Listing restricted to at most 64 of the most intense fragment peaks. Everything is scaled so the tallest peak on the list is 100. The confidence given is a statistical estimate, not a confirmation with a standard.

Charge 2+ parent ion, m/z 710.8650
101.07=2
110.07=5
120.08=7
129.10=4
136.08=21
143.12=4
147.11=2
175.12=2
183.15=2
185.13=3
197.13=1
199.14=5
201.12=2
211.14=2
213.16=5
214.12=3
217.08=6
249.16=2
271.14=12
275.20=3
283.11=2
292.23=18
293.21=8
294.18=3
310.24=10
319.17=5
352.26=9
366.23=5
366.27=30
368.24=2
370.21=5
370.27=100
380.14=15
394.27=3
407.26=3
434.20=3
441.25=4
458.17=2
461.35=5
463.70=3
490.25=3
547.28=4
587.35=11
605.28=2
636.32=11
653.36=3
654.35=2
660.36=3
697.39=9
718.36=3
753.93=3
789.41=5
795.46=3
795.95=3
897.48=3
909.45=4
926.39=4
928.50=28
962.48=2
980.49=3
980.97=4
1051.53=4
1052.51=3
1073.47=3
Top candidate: (carb)-GIGVAASSVPMNFK
Confidence in the match: 90%
Modifications: carbamylation on the N-terminus
Chemical formula: C62H101N17O19S
Theoretical neutral mass: 1419.7180 Da
Precursor error: -1.8 ppm
Source protein: Tuftelin-interacting protein 11 (TFIP11, Q9UBB9)
Measured neutral mass: 1419.715 Da
Stretches of unproven order: G1-I2, S7-V9, P10-N12
Ion assignments:
ion	m/z
y1	147.11
y2	294.18
y5	636.32
y8	909.45
y9	980.49
y10	1051.53
b2	214.12
b3	271.14
b4	370.21
b5	441.25
y1-H2O	129.10
y6-NH3	718.36
y9-H2O	962.48
immonium F	120.08

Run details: The sample originates from Homo sapiens. For digestion, trypsin was used. The spectra were recorded with HCD fragmentation.